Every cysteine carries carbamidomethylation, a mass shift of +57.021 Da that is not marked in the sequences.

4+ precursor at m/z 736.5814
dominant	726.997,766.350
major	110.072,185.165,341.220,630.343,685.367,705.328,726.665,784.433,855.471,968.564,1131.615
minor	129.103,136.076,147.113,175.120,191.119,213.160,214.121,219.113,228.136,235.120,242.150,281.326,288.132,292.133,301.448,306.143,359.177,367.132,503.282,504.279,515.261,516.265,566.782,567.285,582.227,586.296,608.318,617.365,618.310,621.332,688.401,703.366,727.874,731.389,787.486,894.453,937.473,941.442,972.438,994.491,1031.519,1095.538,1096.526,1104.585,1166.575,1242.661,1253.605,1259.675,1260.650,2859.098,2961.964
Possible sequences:
1) LASQHNDPHM(ox)CDFIETHYLDEQVK (0.90)
PTMs: oxidation on M10 | Molecular formula: C126H187N35O43S2 | Calculated mass: 2942.2963 Da | Share of listed intensity explained: 36% | Cleavages seen: 9 of 23 | Protein: Ferritin (fth1a, Q9DDT0) | Position in protein: 117-140 | Protein's organism: Danio rerio | Observed mass: 2942.296 Da | Order taken from the database: L1-D7, P8-H9, M10-E15, E21-V23
Fragment matches: y1 = 147.113; y4 = 503.282; y5 = 618.310; y6 = 731.389; y7 = 894.453; y8 = 1031.519; y8^2+ = 516.265; y9^2+ = 566.782; y15^2+ = 972.438; y17^3+ = 726.665; b7 = 766.350; y1-H2O = 129.103; int. THYL = 515.261; Imm-H = 110.072; Imm-Y = 136.076; y9^2+ isotope = 567.285; y17^3+ isotope = 726.997

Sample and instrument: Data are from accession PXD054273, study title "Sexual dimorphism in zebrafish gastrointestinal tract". Organism(s): Danio rerio. The sample was digested using trypsin. The mass spectrometer used was Q Exactive HF, with HCD as the fragmentation method.